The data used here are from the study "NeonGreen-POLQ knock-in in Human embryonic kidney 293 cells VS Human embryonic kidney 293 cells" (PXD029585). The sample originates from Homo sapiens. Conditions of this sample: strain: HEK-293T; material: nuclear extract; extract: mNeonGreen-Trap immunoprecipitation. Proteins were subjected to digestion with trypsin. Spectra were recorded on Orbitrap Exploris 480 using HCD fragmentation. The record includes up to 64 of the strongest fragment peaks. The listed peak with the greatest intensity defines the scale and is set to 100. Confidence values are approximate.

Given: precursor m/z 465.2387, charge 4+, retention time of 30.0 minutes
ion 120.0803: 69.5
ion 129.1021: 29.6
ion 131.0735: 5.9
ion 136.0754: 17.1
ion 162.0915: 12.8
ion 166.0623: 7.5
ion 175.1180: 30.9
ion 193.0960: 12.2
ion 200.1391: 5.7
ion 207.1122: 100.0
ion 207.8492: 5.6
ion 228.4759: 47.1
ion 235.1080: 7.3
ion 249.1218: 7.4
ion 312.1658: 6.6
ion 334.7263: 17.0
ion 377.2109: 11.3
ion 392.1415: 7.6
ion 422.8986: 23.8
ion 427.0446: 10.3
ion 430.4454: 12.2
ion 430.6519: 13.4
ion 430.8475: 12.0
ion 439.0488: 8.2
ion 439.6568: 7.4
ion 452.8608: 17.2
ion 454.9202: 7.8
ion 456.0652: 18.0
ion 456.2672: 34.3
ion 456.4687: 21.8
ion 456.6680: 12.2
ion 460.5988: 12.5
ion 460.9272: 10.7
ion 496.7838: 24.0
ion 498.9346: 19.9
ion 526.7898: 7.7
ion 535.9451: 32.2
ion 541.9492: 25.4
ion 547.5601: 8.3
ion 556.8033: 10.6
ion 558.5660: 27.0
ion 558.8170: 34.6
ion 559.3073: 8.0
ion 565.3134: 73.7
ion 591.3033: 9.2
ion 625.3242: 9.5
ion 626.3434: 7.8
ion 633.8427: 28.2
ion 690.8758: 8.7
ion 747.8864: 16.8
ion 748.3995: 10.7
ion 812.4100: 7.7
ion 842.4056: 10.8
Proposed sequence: SFEDIHHYREQIKR
How sure: 0.99
Mods: none | Molecular formula: C82H124N26O24 | Calculated monoisotopic mass: 1856.9282 Da | Precursor error: -1.3 ppm | Backbone bonds with an ion: 7 of 13 | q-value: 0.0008 | Taxon: Homo sapiens | Observed mass: 1856.926 Da
Peak identities: [(207.1122, "a2"), (565.3134, "y8^2"), (120.0803, "imm(F)"), (175.1180, "y1"), (633.8427, "y9^2"), (541.9492, "y12^3"), (496.7838, "y7^2"), (422.8986, "y9^3"), (498.9346, "y11^3"), (136.0754, "imm(Y)"), (747.8864, "y11^2"), (460.5988, "y10^3"), (377.2109, "y8^3"), (842.4056, "b13^2"), (556.8033, "y8-NH3^2"), (625.3242, "y9-NH3^2"), (812.4100, "y12^2"), (392.1415, "FED internal"), (235.1080, "b2"), (200.1391, "y3-NH3^2")]